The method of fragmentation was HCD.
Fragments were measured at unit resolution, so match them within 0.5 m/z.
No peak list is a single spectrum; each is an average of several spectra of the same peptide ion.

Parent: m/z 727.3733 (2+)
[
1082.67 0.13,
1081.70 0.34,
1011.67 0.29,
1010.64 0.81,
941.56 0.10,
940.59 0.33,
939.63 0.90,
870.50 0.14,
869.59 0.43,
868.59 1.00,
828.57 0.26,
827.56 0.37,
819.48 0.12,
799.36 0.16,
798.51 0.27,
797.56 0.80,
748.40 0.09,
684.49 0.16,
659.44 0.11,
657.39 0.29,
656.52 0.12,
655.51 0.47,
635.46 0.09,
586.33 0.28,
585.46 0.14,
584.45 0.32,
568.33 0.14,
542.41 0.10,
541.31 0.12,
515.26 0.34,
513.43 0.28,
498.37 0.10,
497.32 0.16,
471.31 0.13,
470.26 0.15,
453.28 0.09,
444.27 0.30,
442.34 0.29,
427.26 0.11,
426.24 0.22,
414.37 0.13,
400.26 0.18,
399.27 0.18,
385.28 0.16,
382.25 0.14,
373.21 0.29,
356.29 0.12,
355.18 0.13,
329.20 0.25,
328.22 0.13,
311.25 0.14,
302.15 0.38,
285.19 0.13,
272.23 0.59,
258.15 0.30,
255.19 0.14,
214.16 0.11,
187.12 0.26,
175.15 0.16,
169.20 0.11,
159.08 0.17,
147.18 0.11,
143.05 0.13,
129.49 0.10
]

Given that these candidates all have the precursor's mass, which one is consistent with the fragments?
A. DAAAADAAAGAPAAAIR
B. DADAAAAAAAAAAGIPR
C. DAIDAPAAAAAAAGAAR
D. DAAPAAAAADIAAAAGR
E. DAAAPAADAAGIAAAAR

B, that is, DADAAAAAAAAAAGIPR. Compare the matched b and y ions: 13 for A, 25 for B, 4 for C, 8 for D and 8 for E.

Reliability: 99%
Interpreted peaks: 159.08 (a2); 169.20 (b2-H2O); 175.15 (y1); 187.12 (b2); 255.19 (y2-NH3); 272.23 (y2); 302.15 (b3); 355.18 (b4-H2O); 373.21 (b4); 385.28 (y3); 399.27 (y9(2+)); 426.24 (b5-H2O); 442.34 (y4); 444.27 (b5); 497.32 (b6-H2O); 513.43 (y5); 515.26 (b6); 568.33 (b7-H2O); 584.45 (y6); 585.46 (y6 iso1); 586.33 (b7); 655.51 (y7); 656.52 (y7 iso1); 657.39 (b8); 797.56 (y9); 798.51 (y9 iso1); 868.59 (y10); 869.59 (y10 iso1); 939.63 (y11); 940.59 (y11 iso1); 1010.64 (y12); 1011.67 (y12 iso1); 1081.70 (y13); 1082.67 (y13 iso1)